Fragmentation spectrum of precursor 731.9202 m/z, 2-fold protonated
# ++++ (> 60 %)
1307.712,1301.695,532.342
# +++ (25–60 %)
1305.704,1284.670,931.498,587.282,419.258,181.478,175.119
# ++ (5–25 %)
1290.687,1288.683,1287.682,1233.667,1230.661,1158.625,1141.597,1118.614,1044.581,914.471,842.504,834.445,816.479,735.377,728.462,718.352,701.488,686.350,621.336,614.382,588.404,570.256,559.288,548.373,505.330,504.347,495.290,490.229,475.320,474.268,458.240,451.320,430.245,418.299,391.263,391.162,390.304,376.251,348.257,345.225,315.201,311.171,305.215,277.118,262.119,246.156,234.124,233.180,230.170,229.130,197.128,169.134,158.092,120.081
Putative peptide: [TMTpro]-NLPVNFEVAR - 99%
PTMs: a TMTpro tag on the N-terminus
Elemental formula: C60[13C]7H108N16[15N]2O18
Error: -0.4 ppm
Backbone bonds with an ion: 9 of 9
Observed mass: 1461.826 Da
Fragment ions: imm F at 120.081; y1-NH3 at 158.092; int(PV-CO) at 169.134; y1 at 175.119; int(PV) at 197.128; y2-NH3 at 229.130; int(NF-CO) at 234.124; y2 at 246.156; int(NF) at 262.119; int(FE) at 277.118; intact tag at 305.215; y5(2+) at 311.171; y3 at 345.225; int(NFE) at 391.162; a1 at 391.263; b1 at 419.258; int(PVNF) at 458.240; y4 at 474.268; int(VNFE) at 490.229; a2 at 504.347; b2 at 532.342; int(PVNFE) at 587.282; y5 at 621.336; int(PVNFEV) at 686.350; y6-NH3 at 718.352; b4 at 728.462; y6 at 735.377; y7 at 834.445; b5 at 842.504; y8-NH3 at 914.471; y8 at 931.498; y9 at 1044.581; b7 at 1118.614

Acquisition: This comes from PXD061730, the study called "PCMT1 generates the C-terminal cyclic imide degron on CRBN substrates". Organisms in this study: Homo sapiens and Mus musculus. Conditions of this sample: run type: fraction series; material: hippocampus; tmt channels: wild type and Crbn knockout mice (4 each); fraction: 14. Protein digestion was performed with trypsin. Fragmentation by HCD; spectra measured on Orbitrap Eclipse.